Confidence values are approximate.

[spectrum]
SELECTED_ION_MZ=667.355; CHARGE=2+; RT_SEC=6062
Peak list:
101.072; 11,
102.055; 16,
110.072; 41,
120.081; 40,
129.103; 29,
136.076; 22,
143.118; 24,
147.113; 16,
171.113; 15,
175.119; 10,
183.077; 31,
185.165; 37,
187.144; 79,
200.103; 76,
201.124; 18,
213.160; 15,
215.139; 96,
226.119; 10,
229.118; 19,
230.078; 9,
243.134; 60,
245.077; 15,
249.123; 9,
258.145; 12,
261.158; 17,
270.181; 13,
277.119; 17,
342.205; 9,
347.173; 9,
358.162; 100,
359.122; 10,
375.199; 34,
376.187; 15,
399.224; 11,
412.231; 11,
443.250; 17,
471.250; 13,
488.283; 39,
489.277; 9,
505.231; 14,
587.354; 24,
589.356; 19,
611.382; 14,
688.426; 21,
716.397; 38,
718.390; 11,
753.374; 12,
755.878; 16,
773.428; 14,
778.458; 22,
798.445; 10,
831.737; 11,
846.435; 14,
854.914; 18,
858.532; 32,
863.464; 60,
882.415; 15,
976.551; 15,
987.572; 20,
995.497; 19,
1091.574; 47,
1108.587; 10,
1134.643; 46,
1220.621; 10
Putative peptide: LEDLFEVLNNK
Match confidence: 0.99
Elemental formula: C60H96N14O20
Calculated mass: 1332.6925 Da
Matched intensity: 46%
Bond coverage: 10 of 10
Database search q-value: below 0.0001
From protein: Caspase-14 (Casp14, O89094)
Residues: 109-119
Species: Mus musculus
Precursor neutral mass: 1332.695 Da
Order not fixed by the main ion series: none
Fragment matches:
ion	m/z
y_1	147.113
y_2	261.158
y_3	375.199
y_4	488.283
y_5	587.354
y_6	716.397
y_7	863.464
y_8	976.551
y_9	1091.574
y_10	1220.621
b_2	243.134
b_3	358.162
b_4	471.250
b_7	846.435
y_1-H2O	129.103
a_2	215.139
a_4	443.250
internal-EVL	342.205
internal-DLF	376.187
internal-EDLF	505.231
immonium E	102.055
immonium F	120.081
Likely co-fragmented peptide: LVGILDILDEENRLPQPSDQHFTSVVHQK (5+), giving b_2 213.160, b_3 270.181, y_3 412.231, b_6 611.382, y_7 798.445

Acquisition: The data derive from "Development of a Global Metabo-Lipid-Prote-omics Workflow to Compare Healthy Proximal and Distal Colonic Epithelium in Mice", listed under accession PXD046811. The sample under study is from Mus musculus. Proteins were subjected to digestion with trypsin. The instrument in this experiment was Q Exactive HF-X; ions were fragmented by HCD.